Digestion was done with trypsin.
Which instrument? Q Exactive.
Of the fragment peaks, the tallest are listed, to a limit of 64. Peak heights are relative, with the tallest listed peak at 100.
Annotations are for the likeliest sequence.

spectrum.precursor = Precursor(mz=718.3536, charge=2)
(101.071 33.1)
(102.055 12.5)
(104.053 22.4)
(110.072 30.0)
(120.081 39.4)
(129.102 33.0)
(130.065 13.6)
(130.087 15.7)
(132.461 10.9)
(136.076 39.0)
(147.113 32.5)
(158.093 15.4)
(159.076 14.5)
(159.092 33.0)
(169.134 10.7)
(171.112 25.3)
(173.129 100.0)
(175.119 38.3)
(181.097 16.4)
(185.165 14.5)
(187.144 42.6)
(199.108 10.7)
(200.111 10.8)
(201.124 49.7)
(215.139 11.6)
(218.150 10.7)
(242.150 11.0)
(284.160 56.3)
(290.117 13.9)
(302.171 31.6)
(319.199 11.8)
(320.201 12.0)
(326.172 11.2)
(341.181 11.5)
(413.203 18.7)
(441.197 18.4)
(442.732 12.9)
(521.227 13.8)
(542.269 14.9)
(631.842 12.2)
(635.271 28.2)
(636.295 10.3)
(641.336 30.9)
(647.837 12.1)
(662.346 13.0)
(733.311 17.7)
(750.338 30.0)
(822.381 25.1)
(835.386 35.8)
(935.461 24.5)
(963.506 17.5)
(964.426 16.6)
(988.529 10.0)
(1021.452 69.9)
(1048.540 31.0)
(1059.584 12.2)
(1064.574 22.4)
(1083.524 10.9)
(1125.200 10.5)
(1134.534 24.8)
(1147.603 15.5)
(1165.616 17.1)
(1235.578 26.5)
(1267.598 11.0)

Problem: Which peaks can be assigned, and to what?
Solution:
m/z 175.119: y1 +R
m/z 521.227: y3 +C[Carbamidomethyl]W
m/z 635.271: y4 +N
m/z 835.386: y6 +SI
m/z 964.426: y7 +E
m/z 1021.452: y8 +G
m/z 1134.534: y9 +L
m/z 1235.578: y10 +T
m/z 201.124: b2 +SI
m/z 302.171: b3 +T
m/z 158.093: y1-NH3
m/z 284.160: b3-H2O
m/z 173.129: a2
m/z 102.055: immonium E
m/z 159.092: immonium W

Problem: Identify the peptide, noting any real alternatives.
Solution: SITLGESINC[Carbamidomethyl]WR [very strong]

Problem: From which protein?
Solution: Tsukushi small leucine rich proteoglycan homolog (Xenopus laevis) (tsku, A0A8P4KNT2), residues 308 to 319.

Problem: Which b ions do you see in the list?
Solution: b2 and b3.